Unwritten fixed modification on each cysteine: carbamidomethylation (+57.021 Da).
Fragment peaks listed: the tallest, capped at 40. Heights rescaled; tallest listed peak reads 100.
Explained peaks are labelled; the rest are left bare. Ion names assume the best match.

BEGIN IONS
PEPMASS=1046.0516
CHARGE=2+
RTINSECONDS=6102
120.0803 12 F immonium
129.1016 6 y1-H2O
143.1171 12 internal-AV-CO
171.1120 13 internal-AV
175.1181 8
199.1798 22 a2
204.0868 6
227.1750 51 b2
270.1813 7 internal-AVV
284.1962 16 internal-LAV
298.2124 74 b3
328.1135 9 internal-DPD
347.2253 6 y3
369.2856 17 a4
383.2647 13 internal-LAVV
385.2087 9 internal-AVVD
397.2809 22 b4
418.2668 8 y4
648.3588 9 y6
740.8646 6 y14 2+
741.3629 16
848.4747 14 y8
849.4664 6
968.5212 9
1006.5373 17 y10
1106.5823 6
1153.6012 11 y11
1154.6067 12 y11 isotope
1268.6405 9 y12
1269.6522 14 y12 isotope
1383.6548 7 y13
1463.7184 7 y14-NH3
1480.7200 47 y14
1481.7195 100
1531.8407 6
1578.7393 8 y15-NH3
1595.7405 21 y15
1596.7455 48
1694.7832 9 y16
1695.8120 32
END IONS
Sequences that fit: {"ILAVVDPDDFSASLTEASLK": "confident, 99%"}
Chemical formula: C93H151N21O33; Calculated monoisotopic mass: 2090.0783 Da; Precursor error: +4.9 ppm; Matched intensity: 67%; Bond coverage: 13 of 19; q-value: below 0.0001; Species: Toxoplasma gondii; Order not fixed by the main ion series: S11-A12, S13-L14, T15-E16, S18-K20

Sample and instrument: The sample derives from Toxoplasma gondii ME49. Experimental condition: strain: ME49; extract: in-gel tryptic digest. Proteins were proteolysed with trypsin. The data come from Orbitrap Eclipse.